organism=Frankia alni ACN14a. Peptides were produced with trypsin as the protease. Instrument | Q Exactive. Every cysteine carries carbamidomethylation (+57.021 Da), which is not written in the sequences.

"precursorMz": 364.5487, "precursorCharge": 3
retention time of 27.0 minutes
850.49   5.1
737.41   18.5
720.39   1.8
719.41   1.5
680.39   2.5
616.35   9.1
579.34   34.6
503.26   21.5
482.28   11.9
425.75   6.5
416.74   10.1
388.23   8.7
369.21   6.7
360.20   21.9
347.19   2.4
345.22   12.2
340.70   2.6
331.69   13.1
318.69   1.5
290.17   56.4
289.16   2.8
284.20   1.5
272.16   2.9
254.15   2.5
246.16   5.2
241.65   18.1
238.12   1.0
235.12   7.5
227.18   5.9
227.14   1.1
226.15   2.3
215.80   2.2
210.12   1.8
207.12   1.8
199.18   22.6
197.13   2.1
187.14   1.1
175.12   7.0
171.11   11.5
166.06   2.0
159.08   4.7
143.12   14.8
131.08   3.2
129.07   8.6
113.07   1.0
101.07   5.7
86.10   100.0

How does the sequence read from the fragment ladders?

Given a precursor m/z of 364.5487 and a charge of 3+, the neutral mass equals 1090.624 Da.

y series | from C-terminus | start H2O + H+ (19.018):
y1 175.12: +156.10 = R
y2 246.16: +71.04 = A
y3 345.22: +99.06 = V
y4 482.28: +137.06 = H
y5 579.34: +97.06 = P
y6 680.39: +101.05 = T
y7 737.41: +57.02 = G
y8 850.49: +113.08 = L/I
Gap from the last y ion to MH+: 241.14 = possibly L/I + Q (order not shown)

Result: (241.14 Da)LGTPHVAR, incomplete where a mass is shown. Read L as L or I.

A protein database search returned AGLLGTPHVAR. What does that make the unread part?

Gap 241.14 -> AGL (241.143)
The whole peptide comes to 1090.625 Da, against 1090.624 measured.

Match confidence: confident, 99%
Matched peaks: [(86.10, "imm(L/I)"), (101.07, "a2"), (129.07, "b2"), (131.08, "int. GT-28"), (143.12, "int. GL-28"), (159.08, "int. GT"), (171.11, "int. GL"), (175.12, "y1"), (199.18, "int. LL-28"), (207.12, "int. PH-28"), (227.18, "int. LL"), (235.12, "int. PH"), (241.65, "y4^2+"), (246.16, "y2"), (254.15, "int. LGT-18"), (272.16, "int. LGT"), (284.20, "int. GLL"), (290.17, "y5^2+"), (331.69, "y6-18^2+"), (340.70, "y6^2+"), (345.22, "y3"), (360.20, "y7-18^2+"), (369.21, "y7^2+"), (416.74, "y8-18^2+"), (425.75, "y8^2+"), (482.28, "y4"), (579.34, "y5"), (680.39, "y6"), (737.41, "y7"), (850.49, "y8")]